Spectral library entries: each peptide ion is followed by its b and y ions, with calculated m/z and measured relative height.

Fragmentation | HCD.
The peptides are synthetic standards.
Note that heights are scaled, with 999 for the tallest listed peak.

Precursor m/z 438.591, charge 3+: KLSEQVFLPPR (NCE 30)
832.456 / 150 (b7)
728.445 / 50 (y6)
685.388 / 400 (b6)
629.377 / 480 (y5)
586.320 / 260 (b5)
482.309 / 460 (y4)
458.261 / 60 (b4)
416.732 / 10 (b7^2+)
369.224 / 999 (y3)
343.198 / 10 (b6^2+)
329.218 / 10 (b3)
293.663 / 30 (b5^2+)
272.172 / 100 (y2)
242.186 / 20 (b2)
241.658 / 20 (y4^2+)
185.116 / 120 (y3^2+)
175.119 / 220 (y1)

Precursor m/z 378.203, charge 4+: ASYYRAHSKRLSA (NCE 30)
869.495 / 30 (y8)
798.458 / 20 (y7)
676.365 / 240 (y11^2+)
667.360 / 20 (b11^2+)
661.399 / 350 (y6)
641.304 / 40 (b5)
594.833 / 999 (y10^2+)
574.367 / 120 (y5)
513.302 / 100 (y9^2+)
480.257 / 699 (y12^3+)
474.253 / 220 (b12^3+)
451.246 / 410 (y11^3+)
446.272 / 60 (y4)
445.242 / 120 (b11^3+)
435.251 / 30 (y8^2+)
399.733 / 50 (y7^2+)
396.891 / 90 (y10^3+)
331.203 / 120 (y6^2+)
177.087 / 20 (y2)
159.076 / 50 (b2)

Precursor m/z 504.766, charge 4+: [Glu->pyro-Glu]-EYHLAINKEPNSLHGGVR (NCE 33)
1065.544 / 20 (y10)
951.505 / 20 (b8)
936.501 / 120 (y9)
839.448 / 110 (y8)
823.410 / 90 (b7)
746.383 / 20 (b13^2+)
725.405 / 160 (y7)
710.886 / 10 (y13^2+)
709.367 / 170 (b6)
689.841 / 20 (b12^2+)
654.344 / 40 (y12^2+)
646.325 / 40 (b11^2+)
638.373 / 80 (y6)
596.283 / 549 (b5)
581.320 / 20 (y16^3+)
540.777 / 120 (b9^2+)
535.634 / 60 (y15^3+)
533.275 / 80 (y10^2+)
525.289 / 420 (y5)
497.939 / 70 (y14^3+)
474.260 / 20 (y13^3+)
468.754 / 999 (y9^2+)
436.565 / 40 (y12^3+)
431.219 / 10 (b11^3+)
420.228 / 130 (y8^2+)
412.162 / 509 (b3)
398.551 / 40 (y11^3+)
393.205 / 10 (b10^3+)
388.230 / 559 (y4)
363.206 / 70 (y7^2+)
331.209 / 60 (y3)
319.690 / 30 (y6^2+)
312.839 / 80 (y9^3+)
263.148 / 290 (y5^2+)
175.119 / 80 (y1)

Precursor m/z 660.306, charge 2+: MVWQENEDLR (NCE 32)
1188.564 / 80 (y9)
1089.496 / 999 (y8)
903.417 / 729 (y7)
775.358 / 809 (y6)
646.315 / 340 (y5)
545.254 / 90 (b4)
532.273 / 60 (y4)
452.212 / 20 (y7^2+)
417.195 / 60 (b3)
403.230 / 100 (y3)
288.203 / 869 (y2)
231.116 / 230 (b2)
175.119 / 150 (y1)

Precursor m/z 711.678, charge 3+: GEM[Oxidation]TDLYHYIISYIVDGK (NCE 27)
1470.763 / 20 (y12)
1352.619 / 30 (b11)
1307.699 / 50 (y11)
1239.535 / 80 (b10)
1170.641 / 170 (y10)
1126.451 / 70 (b9)
1007.577 / 190 (y9)
973.982 / 999 (y16^2+)
963.388 / 40 (b8)
900.464 / 939 (y15^2+)
894.493 / 539 (y8)
849.940 / 390 (y14^2+)
826.329 / 20 (b7)
792.427 / 160 (y13^2+)
781.409 / 629 (y7)
735.885 / 180 (y12^2+)
720.329 / 20 (b12^2+)
694.377 / 230 (y6)
676.813 / 40 (b11^2+)
663.265 / 20 (b6)
654.353 / 230 (y11^2+)
620.271 / 80 (b10^2+)
563.729 / 90 (b9^2+)
550.181 / 20 (b5)
531.314 / 210 (y5)
482.197 / 50 (b8^2+)
447.750 / 50 (y8^2+)
435.154 / 50 (b4)
418.230 / 190 (y4)
391.208 / 40 (y7^2+)
347.692 / 20 (y6^2+)
334.107 / 260 (b3)
319.161 / 190 (y3)
204.134 / 280 (y2)
187.071 / 599 (b2)
147.113 / 30 (y1)

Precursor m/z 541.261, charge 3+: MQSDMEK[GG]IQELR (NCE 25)
1077.470 / 30 (b8)
1029.569 / 40 (y7)
964.386 / 100 (b7)
900.526 / 110 (y6)
745.867 / 280 (y11^2+)
722.248 / 120 (b6)
681.838 / 999 (y10^2+)
667.789 / 30 (b10^2+)
658.388 / 470 (y5)
638.322 / 120 (y9^2+)
603.268 / 30 (b9^2+)
593.206 / 50 (b5)
580.808 / 170 (y8^2+)
545.304 / 879 (y4)
539.239 / 30 (b8^2+)
515.288 / 70 (y7^2+)
482.697 / 90 (b7^2+)
462.165 / 70 (b4)
450.767 / 150 (y6^2+)
417.246 / 300 (y3)
347.138 / 40 (b3)
329.698 / 60 (y5^2+)
288.203 / 200 (y2)
273.156 / 30 (y4^2+)
260.106 / 430 (b2)
175.119 / 110 (y1)

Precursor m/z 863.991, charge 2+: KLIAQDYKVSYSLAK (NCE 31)
1509.831 / 94 (b13)
1485.795 / 302 (y13)
1396.747 / 94 (b12)
1372.711 / 848 (y12)
1301.674 / 377 (y11)
1173.615 / 547 (y10)
1146.652 / 113 (b10)
1059.620 / 604 (b9)
1058.588 / 490 (y9)
960.551 / 189 (b8)
895.525 / 377 (y8)
832.456 / 340 (b7)
799.943 / 453 (y14^2+)
790.938 / 151 (b14^2+)
767.430 / 377 (y7)
755.419 / 94 (b13^2+)
743.401 / 999 (y13^2+)
686.859 / 396 (y12^2+)
669.393 / 679 (b6)
668.361 / 792 (y6)
651.340 / 151 (y11^2+)
581.329 / 226 (y5)
554.366 / 283 (b5)
426.307 / 528 (b4)
418.266 / 453 (y4)
355.270 / 943 (b3)
331.234 / 302 (y3)
242.186 / 415 (b2)
218.150 / 848 (y2)
147.113 / 604 (y1)

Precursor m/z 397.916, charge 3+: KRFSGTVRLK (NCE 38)
907.536 / 39 (y8)
776.441 / 197 (b7)
760.468 / 237 (y7)
677.373 / 79 (b6)
673.436 / 355 (y6)
616.414 / 381 (y5)
576.325 / 158 (b5)
532.322 / 329 (y9^2+)
523.317 / 118 (b9^2+)
515.366 / 999 (y4)
466.775 / 171 (b8^2+)
416.298 / 605 (y3)
388.724 / 79 (b7^2+)
308.711 / 92 (y5^2+)
285.203 / 131 (b2)
260.197 / 184 (y2)
258.187 / 79 (y4^2+)
147.113 / 460 (y1)